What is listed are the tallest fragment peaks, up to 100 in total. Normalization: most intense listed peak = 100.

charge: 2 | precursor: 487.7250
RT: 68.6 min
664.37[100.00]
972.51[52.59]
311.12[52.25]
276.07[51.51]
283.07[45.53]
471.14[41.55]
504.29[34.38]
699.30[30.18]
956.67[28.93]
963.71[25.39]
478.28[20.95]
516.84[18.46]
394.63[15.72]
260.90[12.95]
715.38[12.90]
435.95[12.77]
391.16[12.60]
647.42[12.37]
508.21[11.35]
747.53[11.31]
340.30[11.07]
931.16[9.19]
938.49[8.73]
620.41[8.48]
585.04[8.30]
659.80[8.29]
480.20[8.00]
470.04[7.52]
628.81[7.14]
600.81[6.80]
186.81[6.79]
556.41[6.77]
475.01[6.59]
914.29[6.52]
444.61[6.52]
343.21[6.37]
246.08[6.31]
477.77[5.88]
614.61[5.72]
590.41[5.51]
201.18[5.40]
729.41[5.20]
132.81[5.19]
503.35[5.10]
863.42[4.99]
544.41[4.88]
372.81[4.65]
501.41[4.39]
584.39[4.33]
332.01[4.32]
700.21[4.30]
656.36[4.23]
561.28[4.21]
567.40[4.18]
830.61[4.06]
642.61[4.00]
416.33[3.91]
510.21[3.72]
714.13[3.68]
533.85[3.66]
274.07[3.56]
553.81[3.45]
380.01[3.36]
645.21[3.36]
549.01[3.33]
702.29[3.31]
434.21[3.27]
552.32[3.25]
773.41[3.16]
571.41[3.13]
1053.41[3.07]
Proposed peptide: YFC[Carbamidomethyl]LDTR 90%
Precursor mass error: +2.8 ppm
Intensity explained: 43%
Bond coverage: 4 of 6
Measured neutral mass: 973.435 Da
Peaks accounted for: 276.07 = y2 | 283.07 = a2 | 311.12 = b2 | 391.16 = y3 | 471.14 = b3 | 504.29 = y4 | 664.37 = y5 | 699.30 = b5 | 700.21 = b5 iso1

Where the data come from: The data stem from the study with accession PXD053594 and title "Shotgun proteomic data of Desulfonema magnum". Organism: Desulfonema magnum str. Montpellier. Sample conditions: material: cells; medium: phenylacetate; extract: whole-cell lysate, in-solution tryptic digest (shotgun). The protein sample was treated with trypsin for digestion. Spectra were acquired on Bruker Daltonics amaZon series. The fragment scans are low resolution (about ±0.5 m/z).